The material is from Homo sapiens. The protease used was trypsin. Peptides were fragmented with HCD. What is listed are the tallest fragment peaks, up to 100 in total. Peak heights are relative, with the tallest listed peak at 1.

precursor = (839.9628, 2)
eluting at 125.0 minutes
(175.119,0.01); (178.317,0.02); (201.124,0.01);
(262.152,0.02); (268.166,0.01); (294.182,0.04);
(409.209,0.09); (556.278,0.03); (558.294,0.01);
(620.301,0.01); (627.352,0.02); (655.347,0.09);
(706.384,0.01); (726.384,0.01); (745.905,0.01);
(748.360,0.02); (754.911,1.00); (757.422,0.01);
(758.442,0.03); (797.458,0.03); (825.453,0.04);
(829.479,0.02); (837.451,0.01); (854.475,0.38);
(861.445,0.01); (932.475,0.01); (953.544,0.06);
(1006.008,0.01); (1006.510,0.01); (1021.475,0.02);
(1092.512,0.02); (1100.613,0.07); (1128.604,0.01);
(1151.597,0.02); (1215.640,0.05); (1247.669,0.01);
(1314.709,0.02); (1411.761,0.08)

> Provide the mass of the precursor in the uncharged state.
Computed: 1677.911 Da. Method: (m/z − 1.00728) × 2.

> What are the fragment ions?
175.12 [y1 +R]; 262.15 [y2 +S]; 757.42 [y7]; 854.48 [y8 +P]; 953.54 [y9 +V]; 1100.61 [y10 +F]; 1215.64 [y11 +D]; 1314.71 [y12 +V]; 1411.76 [y13 +P]; 706.38 [y13++]; 754.91 [y14++ +P]; 268.17 [b3 +GLP]; 726.38 [b7]; 825.45 [b8 +V]; 837.45 [y8-NH3]; 745.91 [y14-H2O++]; 797.46 [a8]; 294.18 [internal PPV]; 409.21 [internal PPVD]; 556.28 [internal PPVDF]; 558.29 [internal PVDFV]; 655.35 [internal PPVDFV]

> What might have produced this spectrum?
GLPPVDFVPPIGVESR (prob. 0.99)